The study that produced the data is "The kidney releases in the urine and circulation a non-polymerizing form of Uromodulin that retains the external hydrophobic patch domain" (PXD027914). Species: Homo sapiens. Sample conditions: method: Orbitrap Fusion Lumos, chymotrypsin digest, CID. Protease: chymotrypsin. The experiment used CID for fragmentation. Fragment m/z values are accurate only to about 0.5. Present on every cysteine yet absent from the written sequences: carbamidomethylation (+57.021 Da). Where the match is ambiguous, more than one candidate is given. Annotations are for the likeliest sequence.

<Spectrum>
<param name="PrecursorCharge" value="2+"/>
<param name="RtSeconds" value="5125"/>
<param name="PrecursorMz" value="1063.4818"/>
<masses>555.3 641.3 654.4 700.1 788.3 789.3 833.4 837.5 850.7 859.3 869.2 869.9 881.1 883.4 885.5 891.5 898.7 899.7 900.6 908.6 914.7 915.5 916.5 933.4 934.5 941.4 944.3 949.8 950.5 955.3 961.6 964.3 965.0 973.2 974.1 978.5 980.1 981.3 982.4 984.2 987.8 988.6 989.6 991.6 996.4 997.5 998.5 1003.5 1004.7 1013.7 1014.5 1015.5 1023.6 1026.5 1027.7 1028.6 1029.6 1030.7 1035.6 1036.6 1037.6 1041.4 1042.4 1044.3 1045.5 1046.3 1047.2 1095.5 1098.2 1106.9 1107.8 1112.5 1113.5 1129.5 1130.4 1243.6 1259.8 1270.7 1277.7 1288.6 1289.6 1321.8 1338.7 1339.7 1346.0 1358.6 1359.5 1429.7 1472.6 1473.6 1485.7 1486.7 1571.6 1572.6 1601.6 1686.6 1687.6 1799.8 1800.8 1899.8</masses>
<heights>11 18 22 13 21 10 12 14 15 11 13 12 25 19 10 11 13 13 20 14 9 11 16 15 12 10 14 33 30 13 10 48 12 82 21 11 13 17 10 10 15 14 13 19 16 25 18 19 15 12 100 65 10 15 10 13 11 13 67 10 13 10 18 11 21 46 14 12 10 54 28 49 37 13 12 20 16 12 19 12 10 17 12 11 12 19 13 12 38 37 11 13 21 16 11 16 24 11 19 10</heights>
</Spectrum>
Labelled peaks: [(641.3, "y5+"), (788.3, "y6+"), (1014.5, "y8+"), (1129.5, "y9+"), (1243.6, "y10+"), (1358.6, "y11+"), (1472.6, "y12+"), (1571.6, "y13+"), (1686.6, "y14+"), (1799.8, "y15+"), (900.6, "y15++"), (949.8, "y16++"), (555.3, "b5+"), (654.4, "b6+"), (883.4, "b8+"), (997.5, "b9+"), (1112.5, "b10+"), (1338.7, "b12+"), (1485.7, "b13+"), (973.2, "b17++"), (1095.5, "b10-NH3+"), (789.3, "y6+ isotope"), (998.5, "b9+ isotope"), (1015.5, "y8+ isotope"), (1113.5, "b10+ isotope"), (1339.7, "b12+ isotope"), (1359.5, "y11+ isotope"), (1473.6, "y12+ isotope"), (1572.6, "y13+ isotope")]
Leading candidate: VQVLDVNDNDPEFDKSEY (near certain)
Monoisotopic mass: 2124.9488 Da | Error: +0.1 ppm | Matched intensity: 40% | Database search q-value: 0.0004 | From protein: Protocadherin alpha-11 (PCDHA11, Q9Y5I1) | Species: Homo sapiens | Measured neutral mass: 2124.949 Da | Order taken from the database: V1-Q2, P11-E12, D14-E17